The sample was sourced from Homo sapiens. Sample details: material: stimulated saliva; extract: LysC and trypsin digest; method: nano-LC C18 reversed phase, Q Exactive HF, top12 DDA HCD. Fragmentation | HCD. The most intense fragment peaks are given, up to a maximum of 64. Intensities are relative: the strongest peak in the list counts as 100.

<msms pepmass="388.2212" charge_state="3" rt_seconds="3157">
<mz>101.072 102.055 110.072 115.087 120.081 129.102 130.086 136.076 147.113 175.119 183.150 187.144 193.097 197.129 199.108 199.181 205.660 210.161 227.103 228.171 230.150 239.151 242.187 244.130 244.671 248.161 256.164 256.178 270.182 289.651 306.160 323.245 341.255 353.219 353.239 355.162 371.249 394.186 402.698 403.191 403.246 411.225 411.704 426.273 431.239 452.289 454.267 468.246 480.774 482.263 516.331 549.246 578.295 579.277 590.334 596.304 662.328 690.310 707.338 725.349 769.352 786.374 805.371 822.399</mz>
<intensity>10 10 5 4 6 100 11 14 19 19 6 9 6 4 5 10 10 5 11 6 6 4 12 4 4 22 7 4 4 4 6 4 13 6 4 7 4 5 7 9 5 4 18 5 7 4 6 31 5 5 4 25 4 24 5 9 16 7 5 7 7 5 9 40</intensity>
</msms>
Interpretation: IKVPEQGYTK (prob. 99%)
Chemical formula: C53H87N13O16; Theoretical neutral mass: 1161.6394 Da; Precursor error: +2.1 ppm; Intensity explained: 65%; Bonds covered: 8 of 9; Source protein: Small proline-rich protein 3 (SPRR3, Q9UBC9); Location: 131-140; Neutral mass: 1161.642 Da
Matched peaks: 147.113 [y1]; 248.161 [y2]; 411.225 [y3]; 468.246 [y4]; 596.304 [y5]; 725.349 [y6]; 822.399 [y7]; 411.704 [y7^2]; 242.187 [b2]; 341.255 [b3]; 129.102 [y1-H2O]; 130.086 [y1-NH3]; 230.150 [y2-H2O]; 578.295 [y5-H2O]; 579.277 [y5-NH3]; 289.651 [y5-H2O^2]; 707.338 [y6-H2O]; 805.371 [y7-NH3]; 402.698 [y7-H2O^2]; 403.191 [y7-NH3^2]; 323.245 [b3-H2O]; 197.129 [VP internal]; 199.108 [PE-CO internal]; 227.103 [PE internal]; 228.171 [KV internal]; 355.162 [PEQ internal]; 454.267 [KVPE internal]; 101.072 [imm(Q)]; 102.055 [imm(E)]; 136.076 [imm(Y)]